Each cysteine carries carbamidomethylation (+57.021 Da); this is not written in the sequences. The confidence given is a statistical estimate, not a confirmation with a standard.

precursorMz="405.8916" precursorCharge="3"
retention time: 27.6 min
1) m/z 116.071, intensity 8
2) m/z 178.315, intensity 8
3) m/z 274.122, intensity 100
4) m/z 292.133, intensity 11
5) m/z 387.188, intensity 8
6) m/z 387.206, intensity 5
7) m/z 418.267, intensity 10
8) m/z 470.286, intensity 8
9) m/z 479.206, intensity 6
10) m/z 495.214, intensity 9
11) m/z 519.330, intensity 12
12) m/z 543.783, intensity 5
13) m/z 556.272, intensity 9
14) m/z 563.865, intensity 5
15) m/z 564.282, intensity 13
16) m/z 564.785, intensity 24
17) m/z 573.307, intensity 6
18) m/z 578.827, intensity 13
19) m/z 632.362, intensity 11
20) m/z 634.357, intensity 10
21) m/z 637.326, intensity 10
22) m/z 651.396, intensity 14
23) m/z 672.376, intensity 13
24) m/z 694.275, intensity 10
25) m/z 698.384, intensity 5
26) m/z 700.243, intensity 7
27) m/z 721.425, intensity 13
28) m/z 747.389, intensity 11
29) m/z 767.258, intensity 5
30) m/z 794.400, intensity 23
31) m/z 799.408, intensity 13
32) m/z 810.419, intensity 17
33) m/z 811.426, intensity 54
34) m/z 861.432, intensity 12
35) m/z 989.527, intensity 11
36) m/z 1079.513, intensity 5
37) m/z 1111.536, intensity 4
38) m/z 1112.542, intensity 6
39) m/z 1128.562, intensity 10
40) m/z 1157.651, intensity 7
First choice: LVSTDDRSLPL
Match probability: 0.60
Other contenders: something else, 0.40
Precursor neutral mass: 1214.653 Da
Interpreted peaks: z7 at 799.408; z10^2 at 543.783; c4 at 418.267

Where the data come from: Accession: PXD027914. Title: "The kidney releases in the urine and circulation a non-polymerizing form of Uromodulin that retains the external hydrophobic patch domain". Sample organism: Homo sapiens. Sample details: method: Orbitrap Fusion Lumos, chymotrypsin digest, EThcD. The protein sample was treated with chymotrypsin for digestion. Fragmentation technique: EThcD.